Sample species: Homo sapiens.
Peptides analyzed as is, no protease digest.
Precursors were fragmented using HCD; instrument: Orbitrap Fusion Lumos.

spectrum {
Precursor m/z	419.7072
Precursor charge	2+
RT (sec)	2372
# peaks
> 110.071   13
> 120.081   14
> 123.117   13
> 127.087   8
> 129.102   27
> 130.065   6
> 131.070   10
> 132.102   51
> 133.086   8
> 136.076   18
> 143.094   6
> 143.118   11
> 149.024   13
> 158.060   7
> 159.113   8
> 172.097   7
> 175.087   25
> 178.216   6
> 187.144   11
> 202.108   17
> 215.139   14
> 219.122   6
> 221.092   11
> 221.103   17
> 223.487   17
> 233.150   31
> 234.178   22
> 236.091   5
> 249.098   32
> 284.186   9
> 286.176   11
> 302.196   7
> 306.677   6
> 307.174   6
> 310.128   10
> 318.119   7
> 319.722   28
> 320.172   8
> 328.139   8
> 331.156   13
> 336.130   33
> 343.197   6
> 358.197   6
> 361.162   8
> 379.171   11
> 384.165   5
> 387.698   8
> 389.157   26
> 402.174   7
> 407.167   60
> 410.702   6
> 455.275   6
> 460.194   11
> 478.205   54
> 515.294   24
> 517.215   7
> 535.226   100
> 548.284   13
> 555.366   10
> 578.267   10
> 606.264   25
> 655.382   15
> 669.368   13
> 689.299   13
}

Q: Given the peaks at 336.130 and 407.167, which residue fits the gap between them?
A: Observed difference: 71.037. Matching residue: alanine (A). Residue mass: 71.037.

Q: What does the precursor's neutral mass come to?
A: The value is 837.400 Da, the product of (m/z − 1.00728) and 2.

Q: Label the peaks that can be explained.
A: 132.10 [y1 +I], 233.15 [y2 +T], 249.10 [b2 +(-17.03)-QH], 336.13 [b3 +S], 407.17 [b4 +A], 478.21 [b5 +A], 535.23 [b6 +G], 606.26 [b7 +A], 215.14 [y2-H2O], 286.18 [y3-H2O], 343.20 [y4-H2O], 318.12 [b3-H2O], 389.16 [b4-H2O], 460.19 [b5-H2O], 517.22 [b6-H2O], 689.30 [b8-H2O], 221.10 [a2], 379.17 [a4], 578.27 [a7], 410.70 [parent-H2O++], 110.07 [immonium H]

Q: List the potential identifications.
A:
* (-17.03)-QHSAAGATI, 99%